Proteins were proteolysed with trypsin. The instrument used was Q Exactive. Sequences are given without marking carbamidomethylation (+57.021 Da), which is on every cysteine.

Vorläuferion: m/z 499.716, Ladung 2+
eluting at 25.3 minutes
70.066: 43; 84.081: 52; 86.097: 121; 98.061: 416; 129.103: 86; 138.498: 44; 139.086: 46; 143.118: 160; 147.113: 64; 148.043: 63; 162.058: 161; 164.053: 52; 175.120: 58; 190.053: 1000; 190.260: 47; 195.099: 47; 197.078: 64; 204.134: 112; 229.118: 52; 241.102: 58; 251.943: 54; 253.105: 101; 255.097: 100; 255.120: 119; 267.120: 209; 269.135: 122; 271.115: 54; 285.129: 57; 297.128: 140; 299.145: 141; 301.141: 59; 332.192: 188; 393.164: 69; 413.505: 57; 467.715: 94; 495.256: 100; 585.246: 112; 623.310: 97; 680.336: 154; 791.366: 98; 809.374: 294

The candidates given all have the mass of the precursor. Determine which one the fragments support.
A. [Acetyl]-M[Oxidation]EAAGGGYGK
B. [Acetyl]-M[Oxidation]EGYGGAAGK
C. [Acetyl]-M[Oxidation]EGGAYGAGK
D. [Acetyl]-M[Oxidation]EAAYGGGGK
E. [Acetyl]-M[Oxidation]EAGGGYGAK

C
Looking at matched b and y ions, we get 5 for A, 6 for B, 8 for C, 5 for D and 5 for E.

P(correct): 99%
Fragment matches: 147.11 [y1], 204.13 [y2], 332.19 [y4], 495.26 [y5], 623.31 [y7], 680.34 [y8], 809.37 [y9], 190.05 [b1], 129.10 [y1-H2O], 791.37 [y9-H2O], 255.10 [b2-CH4SO], 162.06 [a1], 467.72 [precursor-CH4SO^2+], 84.08 [imm. K-NH3]